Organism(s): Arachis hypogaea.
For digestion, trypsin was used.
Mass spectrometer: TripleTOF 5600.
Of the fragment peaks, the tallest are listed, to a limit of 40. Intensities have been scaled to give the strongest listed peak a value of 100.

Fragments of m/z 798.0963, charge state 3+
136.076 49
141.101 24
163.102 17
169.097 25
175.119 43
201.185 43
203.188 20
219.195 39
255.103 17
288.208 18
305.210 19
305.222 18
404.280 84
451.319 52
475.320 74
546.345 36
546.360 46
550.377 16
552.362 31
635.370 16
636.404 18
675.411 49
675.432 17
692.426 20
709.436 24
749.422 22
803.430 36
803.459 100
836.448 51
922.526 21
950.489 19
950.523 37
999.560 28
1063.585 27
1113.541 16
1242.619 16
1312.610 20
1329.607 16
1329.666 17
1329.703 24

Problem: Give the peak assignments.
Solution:
175.119  y1 +R
288.208  y2 +L
749.422  y6
836.448  y7 +S
1242.619  y10 +ENY
1329.666  y11 +S
404.280  b1 +[iTRAQ8plex]-V
475.320  b2 +A
546.360  b3 +A
675.411  b4 +E
803.459  b5 +Q
950.523  b6 +F
1312.610  y11-NH3
136.076  immonium Y

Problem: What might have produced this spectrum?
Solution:
  [iTRAQ8plex]-VAAEQFISENYSNYAILR, confident

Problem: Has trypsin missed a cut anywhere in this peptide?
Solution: No.

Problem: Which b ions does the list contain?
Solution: b1, b2, b3, b4, b5 and b6.

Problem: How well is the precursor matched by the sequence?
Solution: Against the calculated m/z of 798.0865, the error is +12.3 ppm.

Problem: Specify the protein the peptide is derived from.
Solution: RmlD-like substrate binding domain-containing protein (Ahy_A02g009404, A0A445EGW3), residues 163 to 180; number of other genes with the same peptide: 1.